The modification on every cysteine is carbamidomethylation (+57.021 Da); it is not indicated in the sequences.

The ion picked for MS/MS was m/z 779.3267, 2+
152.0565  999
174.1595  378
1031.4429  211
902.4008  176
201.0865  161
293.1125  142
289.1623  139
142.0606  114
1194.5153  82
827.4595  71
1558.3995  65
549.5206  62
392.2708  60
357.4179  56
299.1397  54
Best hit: AEYYEFTSYDNR (prob. 0.90)
Calculated monoisotopic mass: 1556.6420 Da
Error: -2.0 ppm
Matched intensity: 28%
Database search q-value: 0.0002
Peaks accounted for:
  289.1623 y2
  902.4008 y7
  1031.4429 y8
  1194.5153 y9
  201.0865 b2

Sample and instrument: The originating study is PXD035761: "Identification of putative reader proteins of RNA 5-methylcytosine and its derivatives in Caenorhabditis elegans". Derived from Caenorhabditis elegans. RNA pulldown study to find proteins that read 5-methylcytosine (m5C) and its oxidised derivatives (hm5C, hm5Cm, f5C) in C. elegans. Biotinylated RNA baits carrying modified cytosines in single-strand, double-strand and loop contexts were incubated with whole-worm lysates from gravid adults, with beads-only and unmodified-C baits as controls, in biological triplicate. Experimental condition: material: whole worm lysate, RNA bait pulldown; time: gravid adult; medium: NGM plates with E. coli HB101. The digesting enzyme was trypsin. Data acquired on Q Exactive. These are deconvoluted peaks, so an ion of higher charge, the precursor included, can appear at its 1+ m/z.